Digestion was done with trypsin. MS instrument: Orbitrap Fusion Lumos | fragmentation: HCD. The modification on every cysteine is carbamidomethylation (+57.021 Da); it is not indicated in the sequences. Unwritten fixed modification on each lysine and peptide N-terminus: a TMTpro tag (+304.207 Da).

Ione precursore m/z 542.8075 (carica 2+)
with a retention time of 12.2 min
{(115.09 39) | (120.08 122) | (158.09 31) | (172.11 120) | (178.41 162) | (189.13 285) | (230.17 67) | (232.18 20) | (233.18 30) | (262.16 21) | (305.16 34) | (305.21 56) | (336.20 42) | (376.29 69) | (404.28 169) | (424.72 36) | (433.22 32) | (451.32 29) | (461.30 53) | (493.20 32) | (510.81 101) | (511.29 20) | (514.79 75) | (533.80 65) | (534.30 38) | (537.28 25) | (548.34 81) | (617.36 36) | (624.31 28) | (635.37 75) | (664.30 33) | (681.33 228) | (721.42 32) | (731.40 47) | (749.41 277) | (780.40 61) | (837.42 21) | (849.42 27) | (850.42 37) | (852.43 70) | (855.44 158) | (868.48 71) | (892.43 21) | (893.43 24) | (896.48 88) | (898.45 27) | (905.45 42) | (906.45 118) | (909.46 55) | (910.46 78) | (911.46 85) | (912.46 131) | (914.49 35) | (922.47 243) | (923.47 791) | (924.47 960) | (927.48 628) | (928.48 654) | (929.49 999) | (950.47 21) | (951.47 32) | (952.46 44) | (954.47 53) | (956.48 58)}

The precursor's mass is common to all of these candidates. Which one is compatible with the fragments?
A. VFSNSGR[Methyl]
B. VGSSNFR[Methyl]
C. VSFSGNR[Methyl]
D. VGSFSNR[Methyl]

Choose B, VGSSNFR[Methyl].

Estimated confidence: fairly high
Peak assignments:
mz,ion
189.13,y1
749.41,b5
681.33,y6
404.28,b1
120.08,immonium F
172.11,y1-NH3
896.48,b6
548.34,b3
635.37,b4
868.48,a6
376.29,a1
533.80,precursor-H2O 2+
305.21,intact tag
461.30,b2
731.40,b5-H2O
336.20,y2
534.30,precursor-NH3 2+
617.36,b4-H2O
664.30,y6-NH3
433.22,y3-NH3
721.42,a5
624.31,y5
537.28,y4